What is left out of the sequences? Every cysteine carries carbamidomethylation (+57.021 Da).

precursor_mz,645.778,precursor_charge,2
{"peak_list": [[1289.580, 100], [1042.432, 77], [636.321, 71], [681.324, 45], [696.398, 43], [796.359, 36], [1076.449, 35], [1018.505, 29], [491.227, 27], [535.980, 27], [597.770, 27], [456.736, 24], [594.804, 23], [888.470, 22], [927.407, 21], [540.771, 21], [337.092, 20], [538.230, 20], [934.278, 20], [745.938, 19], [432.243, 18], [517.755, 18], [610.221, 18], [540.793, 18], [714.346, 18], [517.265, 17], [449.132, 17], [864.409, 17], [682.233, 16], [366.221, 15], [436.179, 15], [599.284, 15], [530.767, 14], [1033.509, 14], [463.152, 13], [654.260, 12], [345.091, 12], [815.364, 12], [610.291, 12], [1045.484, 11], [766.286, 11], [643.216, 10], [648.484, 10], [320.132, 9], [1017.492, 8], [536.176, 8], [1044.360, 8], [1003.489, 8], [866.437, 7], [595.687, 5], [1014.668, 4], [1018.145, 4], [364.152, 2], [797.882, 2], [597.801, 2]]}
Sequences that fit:
1. FTDMDSYNAAR [probable, 90%]
Modifications: none; Chemical formula: C54H79N15O20S; Intensity explained: 18%; Organism: Chlamydomonas reinhardtii; Measured neutral mass: 1289.541 Da
Fragment matches: 681.324 -> y6 | 796.359 -> y7 +D | 927.407 -> y8 +M | 1042.432 -> y9 +D | 364.152 -> b3 +FTD | 610.221 -> b5 +MD

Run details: The sample was prepared from Chlamydomonas reinhardtii. Experimental condition: material: purified mitochondria; extract: immunoprecipitation eluate. Proteins were digested with trypsin. Spectrometer: Q Exactive.